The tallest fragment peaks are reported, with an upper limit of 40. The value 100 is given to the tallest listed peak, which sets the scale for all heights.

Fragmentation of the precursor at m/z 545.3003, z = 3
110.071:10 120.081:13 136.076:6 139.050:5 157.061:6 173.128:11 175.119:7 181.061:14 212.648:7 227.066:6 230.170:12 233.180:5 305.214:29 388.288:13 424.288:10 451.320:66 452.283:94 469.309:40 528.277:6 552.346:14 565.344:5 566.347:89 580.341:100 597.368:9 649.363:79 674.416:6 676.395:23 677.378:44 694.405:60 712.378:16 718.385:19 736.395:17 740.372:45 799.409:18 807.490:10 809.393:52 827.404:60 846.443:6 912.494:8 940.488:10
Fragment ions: 120.081 imm F, 305.214 cleaved tag, 424.288 a_1, 451.320 y_1, 452.283 b_1, 552.346 a_2, 566.347 y_2, 580.341 b_2, 676.395 y_3-H2O, 677.378 y_3-NH3, 694.405 y_3, 712.378 a_3, 740.372 b_3, 799.409 a_4, 807.490 y_4, 809.393 b_4-H2O, 827.404 b_4, 912.494 a_5, 940.488 b_5
Interpretation: (tmtpro)-FQC(cam)SLQN(deam)K(tmtpro) [very high]
Modifications: a TMTpro tag on the N-terminus, carbamidomethylation on C3, deamidation on N7 and a TMTpro tag on K8; Molecular formula: C59[13C]14H118N14[15N]4O21S; Calculated monoisotopic mass: 1632.8791 Da; Backbone bonds with an ion: 7 of 7; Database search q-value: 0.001; Protein match: Metabotropic glutamate receptor 3 (Grm3, P31422); Organism: Rattus norvegicus

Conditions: The origin of the sample is Rattus norvegicus. The digestion used trypsin. Recorded on Q Exactive HF.